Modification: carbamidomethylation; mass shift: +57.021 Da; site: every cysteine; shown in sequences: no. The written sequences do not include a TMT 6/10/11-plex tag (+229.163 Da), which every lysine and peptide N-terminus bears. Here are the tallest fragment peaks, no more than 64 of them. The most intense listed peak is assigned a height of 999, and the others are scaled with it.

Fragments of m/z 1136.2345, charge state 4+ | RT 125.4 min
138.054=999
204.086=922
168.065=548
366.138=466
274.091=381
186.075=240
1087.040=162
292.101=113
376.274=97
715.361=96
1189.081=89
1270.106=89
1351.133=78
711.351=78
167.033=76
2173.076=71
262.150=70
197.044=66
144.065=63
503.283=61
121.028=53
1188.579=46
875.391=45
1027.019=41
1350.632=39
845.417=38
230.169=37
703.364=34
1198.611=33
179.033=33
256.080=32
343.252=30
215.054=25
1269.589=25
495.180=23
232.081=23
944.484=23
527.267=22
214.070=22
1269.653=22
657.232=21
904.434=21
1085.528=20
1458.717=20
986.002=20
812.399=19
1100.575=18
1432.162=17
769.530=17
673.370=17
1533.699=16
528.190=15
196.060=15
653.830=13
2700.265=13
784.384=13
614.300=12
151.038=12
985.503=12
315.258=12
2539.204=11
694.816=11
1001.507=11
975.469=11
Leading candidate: LCPDCPLLAPLN[Glycan:HexNAc5Hex6NeuAc2]DSR as its M+2 isotope
Confidence in the match: 90%
Mods: an N-glycan of composition HexNAc5Hex6NeuAc2 on N12; Chemical formula: C179[13C]4H300N29[15N]O97S2; Share of listed intensity explained: 82%; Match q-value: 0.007; From protein: Alpha-2-HS-glycoprotein (AHSG, P12763)
Peak identities:
- 138.054: HexNAc fragment
- 144.065: HexNAc fragment
- 168.065: HexNAc-2H2O
- 186.075: HexNAc-H2O
- 204.086: HexNAc
- 230.169: cleaved tag
- 262.150: y2
- 274.091: NeuAc-H2O
- 292.101: NeuAc
- 315.258: a1
- 343.252: b1
- 366.138: HexHexNAc
- 503.283: b2
- 528.190: Hex2HexNAc
- 657.232: HexHexNAcNeuAc
- 715.361: b4
- 875.391: b5
- 985.503: Y0^2
- 986.002: Y0^2 iso1
- 1085.528: b7
- 1087.040: Y1^2
- 1188.579: Y2^2
- 1189.081: Y2^2 iso1
- 1198.611: b8
- 1269.653: b9
- 1350.632: Y4^2
- 1351.133: Y4^2 iso1
- 2173.076: Y1
- 2700.265: Y4

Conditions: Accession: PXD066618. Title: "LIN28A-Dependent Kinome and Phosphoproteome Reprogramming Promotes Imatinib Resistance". The sample was sourced from Homo sapiens. Sample conditions: material: cells; medium: IMDM with GlutaMAX and 10% fetal bovine serum; extract: pSer/pThr phosphopeptides (Ti4+-IMAC). Enzyme used for proteolysis: trypsin. Tandem mass spectra were obtained on Q Exactive Plus by means of HCD fragmentation.